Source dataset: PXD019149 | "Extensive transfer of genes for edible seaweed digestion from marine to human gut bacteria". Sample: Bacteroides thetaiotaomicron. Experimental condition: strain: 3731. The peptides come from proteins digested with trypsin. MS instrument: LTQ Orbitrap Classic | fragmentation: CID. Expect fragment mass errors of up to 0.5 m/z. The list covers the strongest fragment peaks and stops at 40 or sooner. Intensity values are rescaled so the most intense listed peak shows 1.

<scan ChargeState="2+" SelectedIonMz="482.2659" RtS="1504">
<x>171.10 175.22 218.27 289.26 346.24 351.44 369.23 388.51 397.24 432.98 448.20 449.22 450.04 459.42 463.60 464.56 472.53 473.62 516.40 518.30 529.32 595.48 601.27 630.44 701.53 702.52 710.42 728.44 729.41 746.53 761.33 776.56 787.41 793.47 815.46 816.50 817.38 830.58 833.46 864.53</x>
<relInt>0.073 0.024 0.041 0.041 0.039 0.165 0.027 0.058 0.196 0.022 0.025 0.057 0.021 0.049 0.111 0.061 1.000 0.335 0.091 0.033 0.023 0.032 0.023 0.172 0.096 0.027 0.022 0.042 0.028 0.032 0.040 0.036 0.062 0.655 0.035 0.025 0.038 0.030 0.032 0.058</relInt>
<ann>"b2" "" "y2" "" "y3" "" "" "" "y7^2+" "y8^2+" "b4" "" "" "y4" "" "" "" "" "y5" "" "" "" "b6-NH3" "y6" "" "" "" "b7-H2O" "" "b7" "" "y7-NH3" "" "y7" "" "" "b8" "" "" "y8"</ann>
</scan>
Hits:
1) VAYNGLQAK, 99%
PTMs: none
Calculated monoisotopic mass: 962.5185 Da
Share of listed intensity explained: 40%
Bonds covered: 8 of 8
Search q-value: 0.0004
Neutral mass: 962.517 Da